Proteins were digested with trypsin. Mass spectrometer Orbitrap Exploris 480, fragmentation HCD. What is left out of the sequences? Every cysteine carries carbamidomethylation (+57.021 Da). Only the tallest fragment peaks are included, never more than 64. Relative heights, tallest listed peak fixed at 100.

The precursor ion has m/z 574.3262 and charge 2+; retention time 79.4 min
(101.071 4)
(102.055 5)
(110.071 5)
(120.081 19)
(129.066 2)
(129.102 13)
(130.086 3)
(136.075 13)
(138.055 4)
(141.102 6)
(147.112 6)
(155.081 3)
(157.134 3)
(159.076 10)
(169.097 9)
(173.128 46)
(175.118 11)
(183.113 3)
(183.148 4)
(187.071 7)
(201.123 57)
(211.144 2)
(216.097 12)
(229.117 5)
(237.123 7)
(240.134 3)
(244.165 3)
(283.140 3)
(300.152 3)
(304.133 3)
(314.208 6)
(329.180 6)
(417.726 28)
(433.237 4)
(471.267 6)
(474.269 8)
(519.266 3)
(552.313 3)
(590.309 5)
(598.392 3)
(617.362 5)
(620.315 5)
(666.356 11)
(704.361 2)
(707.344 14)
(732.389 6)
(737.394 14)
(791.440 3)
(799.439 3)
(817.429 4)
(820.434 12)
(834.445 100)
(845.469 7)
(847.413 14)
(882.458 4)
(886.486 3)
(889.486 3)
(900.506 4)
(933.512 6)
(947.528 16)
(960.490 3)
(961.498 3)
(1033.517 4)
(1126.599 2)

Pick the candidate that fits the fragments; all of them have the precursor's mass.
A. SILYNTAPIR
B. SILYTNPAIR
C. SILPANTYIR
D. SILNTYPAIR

The peptide is SILPANTYIR (C).

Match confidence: very strong, 99%
Fragment ions:
136.075 → imm Y
141.102 → int. PA-CO
169.097 → int. PA
173.128 → a2+
175.118 → y1+
183.113 → b2-H2O+
183.148 → int. LP-CO
201.123 → b2+
211.144 → int. LP
216.097 → int. NT
283.140 → int. PAN
314.208 → b3+
417.726 → y7++
474.269 → y8++
552.313 → y4+
666.356 → y5+
737.394 → y6+
834.445 → y7+
947.528 → y8+
Further peaks fit a co-eluting peptide: DALDDAINATK (2+, m/z 573.78): y1+ 147.112, b2+ 187.071, b3+ 300.152, y4+ 433.237, y6+ 617.362, y7+ 732.389, y8+ 847.413